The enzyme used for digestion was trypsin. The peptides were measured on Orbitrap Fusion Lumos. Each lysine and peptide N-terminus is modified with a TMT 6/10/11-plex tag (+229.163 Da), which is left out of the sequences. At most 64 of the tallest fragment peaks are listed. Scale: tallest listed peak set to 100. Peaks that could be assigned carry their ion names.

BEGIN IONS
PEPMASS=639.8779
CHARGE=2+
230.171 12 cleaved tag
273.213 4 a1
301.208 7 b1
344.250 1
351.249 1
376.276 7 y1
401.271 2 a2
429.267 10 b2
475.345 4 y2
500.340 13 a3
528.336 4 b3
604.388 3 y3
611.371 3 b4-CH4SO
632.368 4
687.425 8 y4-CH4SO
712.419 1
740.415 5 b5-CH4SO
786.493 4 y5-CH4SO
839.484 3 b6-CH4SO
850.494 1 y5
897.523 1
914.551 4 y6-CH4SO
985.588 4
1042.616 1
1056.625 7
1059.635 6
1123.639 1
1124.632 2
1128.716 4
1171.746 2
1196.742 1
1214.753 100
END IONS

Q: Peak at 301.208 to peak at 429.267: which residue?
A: The spacing comes out at 128.059. That corresponds to glutamine (Q), residue mass 128.059.

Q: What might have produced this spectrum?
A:
#1 AQVM(ox)EVK [firm]

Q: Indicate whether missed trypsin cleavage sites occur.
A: No missed sites.

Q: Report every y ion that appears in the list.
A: y1, y2, y3 and y5.

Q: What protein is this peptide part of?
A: Eukaryotic translation initiation factor 5B (A0A8C0NUI3), residues 857 to 863; the same sequence is also encoded elsewhere (other genes: 1).

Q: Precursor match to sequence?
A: Theoretical m/z = 639.8782, thus error = -0.5 ppm.